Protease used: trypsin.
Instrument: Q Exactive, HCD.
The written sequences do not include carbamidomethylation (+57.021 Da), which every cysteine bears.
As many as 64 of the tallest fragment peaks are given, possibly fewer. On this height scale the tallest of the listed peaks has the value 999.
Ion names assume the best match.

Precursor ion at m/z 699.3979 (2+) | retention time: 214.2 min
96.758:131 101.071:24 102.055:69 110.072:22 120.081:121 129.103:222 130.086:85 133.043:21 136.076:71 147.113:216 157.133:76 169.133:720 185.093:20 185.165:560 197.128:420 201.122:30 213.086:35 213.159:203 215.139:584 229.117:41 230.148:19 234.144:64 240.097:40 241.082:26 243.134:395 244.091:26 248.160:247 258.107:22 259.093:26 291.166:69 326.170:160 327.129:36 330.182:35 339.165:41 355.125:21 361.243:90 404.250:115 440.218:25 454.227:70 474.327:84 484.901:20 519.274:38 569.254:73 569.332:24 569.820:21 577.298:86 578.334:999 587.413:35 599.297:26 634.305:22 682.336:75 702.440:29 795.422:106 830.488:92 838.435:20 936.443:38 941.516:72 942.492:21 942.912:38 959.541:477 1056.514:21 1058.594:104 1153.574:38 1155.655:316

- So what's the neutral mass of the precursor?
  Neutral mass: 1396.781 Da; formula: (m/z − 1.00728) × 2.

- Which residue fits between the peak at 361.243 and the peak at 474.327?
  Taking the difference yields 113.084, in agreement with leucine or isoleucine (L/I), residue mass 113.084.

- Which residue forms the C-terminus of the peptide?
  It is lysine (K).

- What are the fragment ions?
  147.113: y1 +K, 248.160: y2 +T, 361.243: y3 +L, 474.327: y4 +L, 587.413: y5 +I, 702.440: y6 +D, 830.488: y7 +Q, 959.541: y8 +E, 1058.594: y9 +V, 1155.655: y10 +P, 578.334: y10²⁺, 243.134: b2 +IE, 129.103: y1-H2O, 130.086: y1-NH3, 230.148: y2-H2O, 941.516: y8-H2O, 569.332: y10-H2O²⁺, 569.820: y10-NH3²⁺, 215.139: a2, 169.133: internal-PV-CO, 197.128: internal-PV, 201.122: internal-VE-CO, 229.117: internal-VE, 240.097: internal-EQ-H2O, 244.091: internal-QD, 258.107: internal-EQ, 326.170: internal-EPV, 454.227: internal-PVEQ, 569.254: internal-PVEQD, 682.336: internal-PVEQDI, 101.071: imm(Q), 102.055: imm(E)

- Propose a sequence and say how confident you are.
  IEPVEQDILLTK
Match confidence: firm

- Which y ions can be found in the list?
  y1, y2, y3, y4, y5, y6, y7, y8, y9 and y10.

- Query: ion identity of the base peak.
  m/z 578.334 = y10²⁺; the last 10 residues (PVEQDILLTK), charge 2+.

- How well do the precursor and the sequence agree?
  Calculated m/z: 699.3979; error: -0.1 ppm.